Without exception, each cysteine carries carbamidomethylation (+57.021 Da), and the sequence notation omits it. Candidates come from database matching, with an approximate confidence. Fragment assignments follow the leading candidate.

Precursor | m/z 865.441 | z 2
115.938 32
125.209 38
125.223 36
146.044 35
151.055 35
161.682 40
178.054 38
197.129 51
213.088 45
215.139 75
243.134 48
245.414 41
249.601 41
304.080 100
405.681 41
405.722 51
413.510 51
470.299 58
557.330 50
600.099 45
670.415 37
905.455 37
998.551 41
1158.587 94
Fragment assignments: y4 at 470.299, y5 +S at 557.330, y6 +L at 670.415, y9 +NDV at 998.551, y10 +C at 1158.587, b2 +EL at 243.134, a2 at 215.139
Proposed sequence: ELETVCNDVLSLLD(-18.01)K
Assignment confidence: speculative
Precursor neutral mass: 1728.867 Da

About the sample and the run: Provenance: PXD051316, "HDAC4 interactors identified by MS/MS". Origin (species): Homo sapiens. Sample details: strain: SK-LMS-1; material: cell lysate; genotype: HDAC4-GFP expression; treatment: HDAC4-GFP pull-down (GFP-Trap beads); extract: immunoprecipitate, in-gel trypsin digest; method: nano LC-MS/MS, Top20 data-dependent acquisition. Proteins were cut into peptides with trypsin. Fragmentation | HCD.